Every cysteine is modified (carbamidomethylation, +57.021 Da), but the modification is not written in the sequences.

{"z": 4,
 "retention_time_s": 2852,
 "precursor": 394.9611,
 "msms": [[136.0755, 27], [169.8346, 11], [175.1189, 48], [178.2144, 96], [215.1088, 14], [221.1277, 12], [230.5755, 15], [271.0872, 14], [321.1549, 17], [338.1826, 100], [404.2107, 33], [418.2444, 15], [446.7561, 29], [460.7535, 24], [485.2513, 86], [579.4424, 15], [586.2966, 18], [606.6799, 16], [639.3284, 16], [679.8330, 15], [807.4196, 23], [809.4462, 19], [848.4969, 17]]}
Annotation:
175.1189 → y1+ +R
338.1826 → y2+ +Y
485.2513 → y3+ +F
586.2966 → y4+ +T
807.4196 → b6+
404.2107 → b6++
460.7535 → b7++ +L
321.1549 → y2-NH3+
639.3284 → y5-H2O+
809.4462 → y7-H2O+
136.0755 → immonium Y
Rank 1: IK(+114.04)QHEGLATFYR
Confidence: confident, 99%
Calculated monoisotopic mass: 1575.8158 Da
Precursor mass error: -0.3 ppm
Matched intensity: 60%
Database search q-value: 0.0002
Protein match: 2',5'-phosphodiesterase 12 (PDE12, Q6L8Q7)
Protein positions: 376-387
Protein's organism: Homo sapiens
Observed mass: 1575.815 Da

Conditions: The sample was sourced from Homo sapiens. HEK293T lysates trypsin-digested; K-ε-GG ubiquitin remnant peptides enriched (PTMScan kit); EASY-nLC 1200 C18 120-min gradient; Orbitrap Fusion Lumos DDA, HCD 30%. The protease here was trypsin. The instrument was Orbitrap Fusion Lumos, and the fragmentation method was HCD.